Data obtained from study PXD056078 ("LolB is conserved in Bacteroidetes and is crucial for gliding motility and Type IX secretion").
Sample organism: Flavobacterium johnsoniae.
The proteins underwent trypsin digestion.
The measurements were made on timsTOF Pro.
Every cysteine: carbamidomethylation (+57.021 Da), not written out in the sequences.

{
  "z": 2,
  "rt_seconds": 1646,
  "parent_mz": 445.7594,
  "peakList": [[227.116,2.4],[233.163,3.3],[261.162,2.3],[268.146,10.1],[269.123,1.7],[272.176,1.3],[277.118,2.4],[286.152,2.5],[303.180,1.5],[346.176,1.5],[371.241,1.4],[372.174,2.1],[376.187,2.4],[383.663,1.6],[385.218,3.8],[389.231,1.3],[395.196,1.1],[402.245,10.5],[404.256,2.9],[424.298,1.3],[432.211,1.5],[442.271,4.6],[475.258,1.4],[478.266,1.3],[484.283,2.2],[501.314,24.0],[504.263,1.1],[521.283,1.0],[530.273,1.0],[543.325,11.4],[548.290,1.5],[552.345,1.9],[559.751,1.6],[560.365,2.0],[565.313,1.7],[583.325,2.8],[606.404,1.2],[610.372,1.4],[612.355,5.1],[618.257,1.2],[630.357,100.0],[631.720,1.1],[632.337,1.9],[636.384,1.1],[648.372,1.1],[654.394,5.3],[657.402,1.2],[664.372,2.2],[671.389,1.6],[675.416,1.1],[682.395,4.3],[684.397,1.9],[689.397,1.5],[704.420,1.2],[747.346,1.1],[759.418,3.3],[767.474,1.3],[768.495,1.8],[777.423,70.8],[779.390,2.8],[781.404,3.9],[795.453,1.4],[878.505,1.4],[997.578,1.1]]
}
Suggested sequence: IFEVVQR, confident, 99%
Modifications: none | Calculated monoisotopic mass: 889.5022 Da | Error: +2.3 ppm | Bonds covered: 5 of 6 | Order not shown by the fragments: Q6-R7
Assigned peaks:
630.357 y5
777.423 y6
501.314 y4
402.245 y3
612.355 y5-H2O
385.218 y3-NH3
233.163 a2
759.418 y6-H2O
286.152 y2-NH3
376.187 internal-FEV
277.118 internal-FE
261.162 b2
484.283 y4-NH3
303.180 y2
475.258 internal-FEVV